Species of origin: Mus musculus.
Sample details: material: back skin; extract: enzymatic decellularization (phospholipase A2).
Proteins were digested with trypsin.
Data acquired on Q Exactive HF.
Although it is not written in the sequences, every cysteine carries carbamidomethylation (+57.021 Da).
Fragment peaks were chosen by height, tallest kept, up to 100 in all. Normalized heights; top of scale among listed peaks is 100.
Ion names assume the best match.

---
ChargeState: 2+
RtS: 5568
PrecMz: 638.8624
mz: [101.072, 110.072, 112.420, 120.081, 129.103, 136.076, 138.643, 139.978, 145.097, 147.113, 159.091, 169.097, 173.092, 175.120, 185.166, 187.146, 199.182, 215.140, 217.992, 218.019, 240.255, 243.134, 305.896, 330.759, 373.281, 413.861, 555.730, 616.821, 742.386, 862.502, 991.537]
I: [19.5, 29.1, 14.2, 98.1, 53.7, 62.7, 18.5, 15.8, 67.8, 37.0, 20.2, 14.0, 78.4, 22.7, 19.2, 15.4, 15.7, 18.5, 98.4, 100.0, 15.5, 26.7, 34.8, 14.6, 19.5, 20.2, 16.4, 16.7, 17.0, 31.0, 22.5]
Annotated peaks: y1 at 147.113; y3 at 373.281; y7 at 862.502; y8 at 991.537; b2 at 173.092; y1-18 at 129.103; a2 at 145.097; imm(F) at 120.081
Proposed peptide: TALENEFVLLK
P(correct): 99%
Alternatives: none
Modifications: none; Calculated mass: 1275.7075 Da; Precursor error: +2.2 ppm; Backbone bonds with an ion: 5 of 10; Source protein: Keratin, type II cytoskeletal 79 (Krt79, Q8VED5)